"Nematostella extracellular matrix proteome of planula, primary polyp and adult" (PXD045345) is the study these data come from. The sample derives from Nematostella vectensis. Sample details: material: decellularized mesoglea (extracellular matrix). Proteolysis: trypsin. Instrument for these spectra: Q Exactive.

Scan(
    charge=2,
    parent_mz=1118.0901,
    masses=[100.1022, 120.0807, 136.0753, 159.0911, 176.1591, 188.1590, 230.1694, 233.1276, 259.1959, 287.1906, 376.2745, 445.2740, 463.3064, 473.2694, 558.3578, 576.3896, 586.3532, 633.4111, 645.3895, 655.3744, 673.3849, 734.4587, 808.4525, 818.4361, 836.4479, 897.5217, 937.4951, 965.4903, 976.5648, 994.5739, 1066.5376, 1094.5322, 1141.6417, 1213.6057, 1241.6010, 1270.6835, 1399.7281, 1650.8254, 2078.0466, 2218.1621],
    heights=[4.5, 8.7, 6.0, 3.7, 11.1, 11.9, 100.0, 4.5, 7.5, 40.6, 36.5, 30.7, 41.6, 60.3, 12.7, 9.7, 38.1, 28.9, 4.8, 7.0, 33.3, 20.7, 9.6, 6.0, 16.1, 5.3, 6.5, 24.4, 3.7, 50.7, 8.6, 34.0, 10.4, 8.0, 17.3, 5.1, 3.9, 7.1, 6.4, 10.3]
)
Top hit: [TMT6plex]-GWLSYEEFPYTGLSK[TMT6plex]
Estimated confidence: 0.99
Alternative assignments: none
Modified residues: a TMT 6/10/11-plex tag on the N-terminus and a TMT 6/10/11-plex tag on K15
Elemental formula: C101[13C]8H157N19[15N]2O29
Calculated mass: 2234.1665 Da
Bond coverage: 14 of 14
Source protein: alkaline phosphatase (NEMVEDRAFT_v1g162264, A7RSL3)
Position in protein: 89-103
Organism: Nematostella vectensis
Measured neutral mass: 2234.166 Da
Order taken from the database: none
Ion assignments: F immonium (120.0807); Y immonium (136.0753); W immonium (159.0911); cleaved tag (230.1694); a1+ (259.1959); b1+ (287.1906); y1+ (376.2745); a2+ (445.2740); y2+ (463.3064); b2+ (473.2694); a3+ (558.3578); y3+ (576.3896); b3+ (586.3532); y4+ (633.4111); a4+ (645.3895); b4-H2O+ (655.3744); b4+ (673.3849); y5+ (734.4587); a5+ (808.4525); b5-H2O+ (818.4361); b5+ (836.4479); y6+ (897.5217); a6+ (937.4951); b6+ (965.4903); y7-H2O+ (976.5648); y7+ (994.5739); a7+ (1066.5376); b7+ (1094.5322); y8+ (1141.6417); a8+ (1213.6057); b8+ (1241.6010); y9+ (1270.6835); y10+ (1399.7281)